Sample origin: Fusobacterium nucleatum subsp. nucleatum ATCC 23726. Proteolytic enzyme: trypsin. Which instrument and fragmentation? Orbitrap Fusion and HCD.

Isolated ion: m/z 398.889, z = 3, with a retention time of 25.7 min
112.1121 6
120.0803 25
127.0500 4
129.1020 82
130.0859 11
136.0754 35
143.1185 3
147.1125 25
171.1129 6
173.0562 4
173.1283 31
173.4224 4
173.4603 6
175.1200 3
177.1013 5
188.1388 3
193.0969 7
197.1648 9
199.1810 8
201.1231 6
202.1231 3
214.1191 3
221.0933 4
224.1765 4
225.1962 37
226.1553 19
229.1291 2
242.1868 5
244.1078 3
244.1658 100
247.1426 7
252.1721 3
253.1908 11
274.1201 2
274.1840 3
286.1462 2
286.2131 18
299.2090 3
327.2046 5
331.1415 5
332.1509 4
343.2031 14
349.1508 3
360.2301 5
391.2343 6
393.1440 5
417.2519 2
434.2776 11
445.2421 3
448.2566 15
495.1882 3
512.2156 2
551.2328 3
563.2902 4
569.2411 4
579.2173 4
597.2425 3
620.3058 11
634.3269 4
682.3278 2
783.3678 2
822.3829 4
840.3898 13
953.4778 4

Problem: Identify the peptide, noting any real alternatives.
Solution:
1. IKIGYGDGFPK | 0.99

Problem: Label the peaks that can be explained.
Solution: 120.0803 -> imm(F), 129.1020 -> y1-H2O, 130.0859 -> y1-NH3, 136.0754 -> imm(Y), 143.1185 -> internal IG-CO, 147.1125 -> y1, 171.1129 -> internal IG, 173.0562 -> internal GD, 193.0969 -> internal GY-CO, 221.0933 -> internal GY, 224.1765 -> b2-H2O, 226.1553 -> y2-H2O, 242.1868 -> b2, 244.1658 -> y2, 299.2090 -> internal KIG, 391.2343 -> y3, 393.1440 -> internal GYGD, 448.2566 -> y4, 620.3058 -> y6, 783.3678 -> y7, 822.3829 -> y8-H2O, 840.3898 -> y8, 953.4778 -> y9

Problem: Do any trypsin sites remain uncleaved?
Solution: After K2; 1 in total.

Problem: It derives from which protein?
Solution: Putative alanine racemase (HMPREF0397_1525, D5RE90), residues 273 to 283.

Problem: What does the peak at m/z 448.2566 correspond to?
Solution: The peak at m/z 448.2566 is assigned to y4, which represents the last 4 residues (GFPK), charge 1+.